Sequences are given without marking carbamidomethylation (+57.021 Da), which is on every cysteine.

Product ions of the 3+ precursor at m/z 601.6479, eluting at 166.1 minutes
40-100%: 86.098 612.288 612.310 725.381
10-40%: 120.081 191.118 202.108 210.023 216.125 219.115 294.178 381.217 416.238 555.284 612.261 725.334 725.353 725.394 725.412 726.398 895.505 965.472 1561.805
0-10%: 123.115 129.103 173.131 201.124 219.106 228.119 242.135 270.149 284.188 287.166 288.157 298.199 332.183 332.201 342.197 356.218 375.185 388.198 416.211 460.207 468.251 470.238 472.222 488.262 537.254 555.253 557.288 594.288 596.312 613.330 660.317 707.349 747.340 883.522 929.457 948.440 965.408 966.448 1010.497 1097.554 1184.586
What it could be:
1) AFLSSLSSDGILGSSSFK 99%
PTMs: none | Chemical formula: C80H127N19O28 | Mass error: +6.7 ppm | Explained intensity: 49% | Cleavages seen: 13 of 17 | Order not shown by the fragments: A1-F2, S4-L6, F17-K18
Peak labels: y2 294.178 | y3 381.217 | y4 468.251 | y5 555.284 | y6 612.310 | y7 725.381 | y9 895.505 | y10 1010.497 | y11 1097.554 | y12 1184.586 | b2 219.115 | b3 332.201 | b10 965.472 | y1-18 129.103 | y5-18 537.254 | y6-18 594.288 | b5-18 488.262 | a2 191.118 | internal LS-28 173.131 | internal LS 201.124 | internal LSS-18 270.149 | internal LSS 288.157 | immonium L/I 86.098 | immonium F 120.081

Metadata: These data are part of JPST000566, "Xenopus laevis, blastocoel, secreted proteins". Species sampled: Xenopus laevis. The sample was digested using trypsin.